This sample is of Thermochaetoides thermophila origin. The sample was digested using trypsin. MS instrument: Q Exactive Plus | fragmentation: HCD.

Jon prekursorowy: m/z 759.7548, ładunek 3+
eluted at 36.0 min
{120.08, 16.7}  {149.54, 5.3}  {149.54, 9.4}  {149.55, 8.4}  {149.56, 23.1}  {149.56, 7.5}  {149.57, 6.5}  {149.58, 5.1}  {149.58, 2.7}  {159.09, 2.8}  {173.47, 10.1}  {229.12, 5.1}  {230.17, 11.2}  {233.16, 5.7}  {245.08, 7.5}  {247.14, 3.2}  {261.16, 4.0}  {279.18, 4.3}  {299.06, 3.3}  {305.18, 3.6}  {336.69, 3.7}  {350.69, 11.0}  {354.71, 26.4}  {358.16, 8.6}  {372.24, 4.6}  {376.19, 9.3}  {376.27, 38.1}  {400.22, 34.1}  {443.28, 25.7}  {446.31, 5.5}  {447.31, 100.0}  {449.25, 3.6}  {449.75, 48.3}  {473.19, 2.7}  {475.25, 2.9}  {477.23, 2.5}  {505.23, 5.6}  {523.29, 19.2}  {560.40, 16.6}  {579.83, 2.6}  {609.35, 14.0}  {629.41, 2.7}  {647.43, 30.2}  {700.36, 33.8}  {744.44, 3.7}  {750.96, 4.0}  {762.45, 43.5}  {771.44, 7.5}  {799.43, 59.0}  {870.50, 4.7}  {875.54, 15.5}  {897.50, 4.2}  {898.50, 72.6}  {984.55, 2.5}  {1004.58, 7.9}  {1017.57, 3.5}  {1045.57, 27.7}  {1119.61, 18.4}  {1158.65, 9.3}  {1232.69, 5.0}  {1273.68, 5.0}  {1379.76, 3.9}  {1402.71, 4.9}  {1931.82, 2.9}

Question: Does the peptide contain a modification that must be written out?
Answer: Reportable modification: yes; a TMT 6/10/11-plex tag on the N-terminus, carbamidomethylation on C5 and a TMT 6/10/11-plex tag on K17.

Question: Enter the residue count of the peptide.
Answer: Its length is 17 residues.

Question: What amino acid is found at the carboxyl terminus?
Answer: Lysine, K.

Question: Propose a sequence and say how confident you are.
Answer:
#1 [TMT6plex]-AAAPC[Carbamidomethyl]VVFLDELDSIAK[TMT6plex] (confidence 99%)

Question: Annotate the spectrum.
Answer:
ion	m/z
y1	376.27
y2	447.31
y3	560.40
y4	647.43
y5	762.45
y6	875.54
y7	1004.58
y8	1119.61
y9	1232.69
y10	1379.76
b2	372.24
b3	443.28
b5	700.36
b6	799.43
b7	898.50
b8	1045.57
b9	1158.65
b10	1273.68
b11	1402.71
y4-H2O	629.41
y5-H2O	744.44
a6	771.44
a7	870.50
a8	1017.57
internal LD	229.12
internal FL-CO	233.16
internal DE	245.08
internal VF	247.14
internal FL	261.16
internal LDE	358.16
internal FLD	376.19
internal DELD	473.19
internal VFLD	475.25
internal FLDE	505.23
imm(F)	120.08
whole tag	230.17

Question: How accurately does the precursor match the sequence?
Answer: A theoretical m/z of 759.7570 puts the error at -2.9 ppm.

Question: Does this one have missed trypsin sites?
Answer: Count: 0.

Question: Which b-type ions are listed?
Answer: b2, b3, b5, b6, b7, b8, b9, b10 and b11.

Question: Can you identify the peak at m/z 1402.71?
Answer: m/z 1402.71: b11, the first 11 residues (AAAPCVVFLDE), charge 1+.